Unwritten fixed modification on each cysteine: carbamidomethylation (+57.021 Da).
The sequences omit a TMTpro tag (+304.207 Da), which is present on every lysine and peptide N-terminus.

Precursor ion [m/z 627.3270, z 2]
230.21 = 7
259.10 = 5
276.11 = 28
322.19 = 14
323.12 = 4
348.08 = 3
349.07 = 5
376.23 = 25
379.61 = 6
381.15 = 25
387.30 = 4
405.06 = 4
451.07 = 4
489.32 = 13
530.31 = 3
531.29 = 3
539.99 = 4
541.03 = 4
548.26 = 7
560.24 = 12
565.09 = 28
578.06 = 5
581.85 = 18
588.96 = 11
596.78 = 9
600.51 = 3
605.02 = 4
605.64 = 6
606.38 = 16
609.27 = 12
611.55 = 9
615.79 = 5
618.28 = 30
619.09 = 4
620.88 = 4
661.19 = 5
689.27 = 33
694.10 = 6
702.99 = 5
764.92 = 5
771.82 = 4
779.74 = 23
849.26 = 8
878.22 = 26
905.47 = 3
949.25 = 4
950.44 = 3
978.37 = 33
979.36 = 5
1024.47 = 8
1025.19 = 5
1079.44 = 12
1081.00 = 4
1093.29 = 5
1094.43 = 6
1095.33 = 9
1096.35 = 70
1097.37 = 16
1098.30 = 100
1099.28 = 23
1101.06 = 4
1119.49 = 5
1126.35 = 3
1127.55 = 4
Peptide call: AIAECETR (0.99)
Modifications: only the fixed ones; Monoisotopic mass: 1252.6406 Da; Error: -0.9 ppm; Backbone bonds with an ion: 7 of 7; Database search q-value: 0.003; Protein: NAD-dependent protein deacylase sirtuin-5, mitochondrial (SIRT5, Q9NXA8); Neutral mass: 1252.639 Da; Residues the ladder does not order: none
Peak annotations: {"y2+": 276.11, "y3+": 405.06, "y4+": 565.09, "y5+": 694.10, "y7+": 878.22, "b1+": 376.23, "b2+": 489.32, "b3+": 560.24, "b4+": 689.27, "b5+": 849.26, "b6+": 978.37, "b7+": 1079.44, "y2-NH3+": 259.10, "prec-H2O++": 618.28, "b6+ 13C": 979.36}

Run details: Sample from Homo sapiens. Digestion was done with trypsin. Peptides were fragmented with CID and the spectra were recorded on Orbitrap Fusion Lumos. Fragment masses are of low resolution, good to about 0.5 m/z.